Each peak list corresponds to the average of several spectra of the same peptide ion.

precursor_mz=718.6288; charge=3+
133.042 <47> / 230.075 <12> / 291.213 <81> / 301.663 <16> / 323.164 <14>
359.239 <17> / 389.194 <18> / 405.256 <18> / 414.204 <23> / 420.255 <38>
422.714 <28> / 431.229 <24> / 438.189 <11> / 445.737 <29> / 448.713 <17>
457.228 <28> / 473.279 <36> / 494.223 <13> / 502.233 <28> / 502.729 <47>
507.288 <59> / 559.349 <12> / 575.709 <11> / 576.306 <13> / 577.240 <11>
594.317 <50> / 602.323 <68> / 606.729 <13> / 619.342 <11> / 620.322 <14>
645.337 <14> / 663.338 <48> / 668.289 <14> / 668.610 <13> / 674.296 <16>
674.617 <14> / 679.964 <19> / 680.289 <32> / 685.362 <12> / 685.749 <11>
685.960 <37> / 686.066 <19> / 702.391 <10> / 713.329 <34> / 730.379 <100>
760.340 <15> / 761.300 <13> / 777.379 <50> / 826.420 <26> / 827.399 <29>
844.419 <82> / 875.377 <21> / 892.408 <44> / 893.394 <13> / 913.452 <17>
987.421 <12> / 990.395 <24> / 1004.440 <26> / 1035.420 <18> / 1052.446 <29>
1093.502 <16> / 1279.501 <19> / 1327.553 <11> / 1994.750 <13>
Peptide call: [iTRAQ4plex]-LTNEQNC[Carbamidomethyl]C[Carbamidomethyl]DNS[Phospho]SSEK[iTRAQ4plex] [fair]; else [iTRAQ4plex]-LTNEQNC[Carbamidomethyl]C[Carbamidomethyl]DNSS[Phospho]SEK[iTRAQ4plex] [speculative]
The fragments leave the site open.
Ions assigned, assuming the first: 291.213 is y1, 420.255 is y2, 507.288 is y3, 594.317 is y4, 761.300 is y5, 438.189 is y6++, 990.395 is y7, 575.709 is y8++, 359.239 is b2, 473.279 is b3, 602.323 is b4, 730.379 is b5, 844.419 is b6, 1004.440 is b7, 1279.501 is b9, 576.306 is y4-H2O, 663.338 is y5-H3PO4, 777.379 is y6-H3PO4, 389.194 is y6-H3PO4++, 892.408 is y7-H3PO4, 1052.446 is y8-H3PO4, 606.729 is y9-H3PO4++, 826.420 is b6-H2O, 827.399 is b6-NH3, 987.421 is b7-NH3, 702.391 is a5, 685.960 is precursor-H3PO4+++, 230.075 is internal DN, 133.042 is imm(C(cam))

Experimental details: Origin (species): Plasmodium falciparum. The peptide ions were fragmented by HCD.